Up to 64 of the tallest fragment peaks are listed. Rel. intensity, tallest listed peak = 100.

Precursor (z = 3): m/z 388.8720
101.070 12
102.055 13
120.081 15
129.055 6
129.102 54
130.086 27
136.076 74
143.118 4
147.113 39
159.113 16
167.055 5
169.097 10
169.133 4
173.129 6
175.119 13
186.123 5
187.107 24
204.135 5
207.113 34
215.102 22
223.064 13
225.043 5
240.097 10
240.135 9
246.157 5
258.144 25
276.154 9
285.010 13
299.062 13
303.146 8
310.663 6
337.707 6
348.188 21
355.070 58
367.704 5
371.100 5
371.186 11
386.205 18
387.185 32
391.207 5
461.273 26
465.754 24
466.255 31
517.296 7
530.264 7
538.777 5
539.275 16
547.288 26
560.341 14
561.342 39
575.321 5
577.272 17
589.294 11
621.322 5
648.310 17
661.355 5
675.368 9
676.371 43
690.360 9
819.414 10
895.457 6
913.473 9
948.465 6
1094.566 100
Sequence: AYRQELQEK
Est. probability: 99%
Alternative assignments: none in contention
Mods: none; Formula: C50H81N15O17; Calculated mass: 1163.5935 Da; Precursor error: +0.6 ppm; Explained intensity: 40%; Bonds covered: 6 of 8; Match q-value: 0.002; Protein's organism: Drosophila melanogaster; Measured neutral mass: 1163.594 Da; Order not fixed by the main ion series: Q4-E5, L6-Q7
What each peak is: {"imm(Q)": 101.070, "imm(E)": 102.055, "y1-H2O": 129.102, "y1-NH3": 130.086, "imm(Y)": 136.076, "y1": 147.113, "a2": 207.113, "y2-H2O": 258.144, "y2": 276.154, "y3-H2O": 386.205, "y3-NH3": 387.185, "b3": 391.207, "y7^2+": 465.754, "y4": 517.296, "y8-NH3^2+": 538.777, "y8^2+": 547.288, "internal YRQE": 577.272, "b5": 648.310, "y7-NH3": 913.473}
Probably mixed in: VDVIGSGK (2+, m/z 387.72): y2 204.135, b2 215.102, y4 348.188, y5 461.273, y6 560.341, y7 675.368

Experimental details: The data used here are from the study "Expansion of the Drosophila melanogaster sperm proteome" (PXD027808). The sample was prepared from Drosophila melanogaster. Recorded for this sample: strain: w1118; material: sperm from seminal vesicles; time: 7 days old; medium: cornmeal medium. For digestion, trypsin was used. Run on Q Exactive.